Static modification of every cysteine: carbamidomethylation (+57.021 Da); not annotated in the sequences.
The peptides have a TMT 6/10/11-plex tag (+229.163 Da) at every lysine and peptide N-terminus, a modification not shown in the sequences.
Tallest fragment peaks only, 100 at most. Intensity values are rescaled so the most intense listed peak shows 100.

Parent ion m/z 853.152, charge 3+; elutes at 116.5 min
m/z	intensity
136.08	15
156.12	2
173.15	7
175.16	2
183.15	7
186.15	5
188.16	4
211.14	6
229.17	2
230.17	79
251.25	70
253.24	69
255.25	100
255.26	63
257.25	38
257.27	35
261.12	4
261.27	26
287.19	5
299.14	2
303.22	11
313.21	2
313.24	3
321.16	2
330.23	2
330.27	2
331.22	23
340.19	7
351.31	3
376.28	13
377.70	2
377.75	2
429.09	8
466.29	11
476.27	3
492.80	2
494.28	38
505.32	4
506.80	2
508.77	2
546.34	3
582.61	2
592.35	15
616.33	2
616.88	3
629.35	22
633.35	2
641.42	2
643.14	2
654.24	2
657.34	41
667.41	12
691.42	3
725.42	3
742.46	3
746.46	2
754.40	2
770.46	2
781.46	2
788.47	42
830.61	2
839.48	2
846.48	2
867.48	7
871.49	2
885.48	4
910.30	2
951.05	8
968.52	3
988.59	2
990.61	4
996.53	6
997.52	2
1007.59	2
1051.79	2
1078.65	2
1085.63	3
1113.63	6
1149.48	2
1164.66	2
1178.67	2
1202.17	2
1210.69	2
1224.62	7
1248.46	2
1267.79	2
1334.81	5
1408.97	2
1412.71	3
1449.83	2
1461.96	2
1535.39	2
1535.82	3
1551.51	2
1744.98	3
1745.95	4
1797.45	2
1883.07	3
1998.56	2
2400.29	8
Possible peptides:
1. TYYPIEIDTSKPVSEK	very strong, 99%
Formula: C109[13C]12H192N21[15N]3O35
Calculated monoisotopic mass: 2556.4296 Da
Matched intensity: 40%
Bond coverage: 14 of 15
Order not shown by the fragments: I7-D8
Fragment ions:
ion	m/z
y1	376.28
y2	505.32
y3	592.35
y4	691.42
y5	788.47
y7²⁺	616.88
y8²⁺	667.41
y10²⁺	781.46
y13²⁺	951.05
b1	331.22
b2	494.28
b3	657.34
b4	754.40
b5	867.48
b6	996.53
b10	1412.71
b11²⁺	885.48
y5-H2O	770.46
b2-H2O	476.27
a1	303.22
a2	466.29
a3	629.35
a5	839.48
a6	968.52
PIE internal	340.19
TSK internal	546.34
SKPV internal	641.42
imm. Y	136.08
intact tag	230.17

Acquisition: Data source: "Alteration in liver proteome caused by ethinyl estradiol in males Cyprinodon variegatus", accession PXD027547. The sample was taken from Cyprinodon variegatus. Recorded for this sample: run type: fraction series; material: liver; sex: male; TMT mix: 5 ethinyl estradiol 100 ng/L pools and 5 solvent control (DMSO) pools; time: 7 days exposure. Cleaved with trypsin. Recorded on LTQ Orbitrap Elite.